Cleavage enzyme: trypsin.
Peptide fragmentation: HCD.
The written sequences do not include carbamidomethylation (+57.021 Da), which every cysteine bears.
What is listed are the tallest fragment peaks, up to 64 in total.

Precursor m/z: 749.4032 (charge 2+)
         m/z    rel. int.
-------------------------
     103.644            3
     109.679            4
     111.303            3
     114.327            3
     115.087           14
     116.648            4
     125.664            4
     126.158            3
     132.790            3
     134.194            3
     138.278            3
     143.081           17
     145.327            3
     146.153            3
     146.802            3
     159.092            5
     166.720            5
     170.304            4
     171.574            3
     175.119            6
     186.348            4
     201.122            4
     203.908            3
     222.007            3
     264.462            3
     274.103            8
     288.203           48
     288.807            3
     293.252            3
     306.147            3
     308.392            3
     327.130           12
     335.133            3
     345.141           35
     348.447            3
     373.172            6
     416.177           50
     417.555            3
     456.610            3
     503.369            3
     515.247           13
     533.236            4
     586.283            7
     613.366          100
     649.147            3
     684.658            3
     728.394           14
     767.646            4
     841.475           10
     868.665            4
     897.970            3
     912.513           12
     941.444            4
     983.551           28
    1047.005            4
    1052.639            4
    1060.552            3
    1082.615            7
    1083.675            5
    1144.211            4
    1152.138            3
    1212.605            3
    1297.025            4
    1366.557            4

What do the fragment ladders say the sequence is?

Precursor m/z 749.4032, charge 2+, neutral mass 1496.792 Da.

Reading the y ions from the C-terminus, with water plus a proton (19.018) as the start:
y1 175.119: +156.101 = R
y2 288.203: +113.084 = L/I
y? 613.366: +325.163 = a stretch of undetermined residues
y? 728.394: +115.028 = D
y? 841.475: +113.081 = L/I
y? 912.513: +71.038 = A
y? 983.551: +71.038 = A
y? 1082.615: +99.064 = V
MH+ - last y ion: 415.18 = a stretch of undetermined residues

b series (read from the N-terminus; start 1.007, a proton):
b? 143.081: +142.074 = maybe A + A
b? 345.141: +202.060 = a gap, perhaps A + M, or D + S
b? 416.177: +71.036 = A
b? 515.247: +99.070 = V
b? 586.283: +71.036 = A

That gives [142.074][202.060]AVAALD[325.163]LR; these steps do not settle the rest. Leu and Ile weigh the same, so both are written L.

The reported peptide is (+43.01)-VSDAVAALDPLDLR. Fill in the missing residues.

- (+43.01)-V: calculated 142.074, observed 142.074
- SD: calculated 202.059, observed 202.060
- PLD: calculated 325.164, observed 325.163
Its calculated mass is 1496.783 Da, and the precursor gives 1496.792.

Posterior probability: 0.99
Fragment matches: 613.37 = y5+; 416.18 = b4+; 288.20 = y2+; 345.14 = b3+; 983.55 = y9+; 143.08 = b1+; 728.39 = y6+; 115.09 = a1+; 515.25 = b5+; 912.51 = y8+; 327.13 = b3-H2O+; 841.48 = y7+; 274.10 = int. SDA; 1082.62 = y10+; 586.28 = b6+; 373.17 = int. SDAV; 175.12 = y1+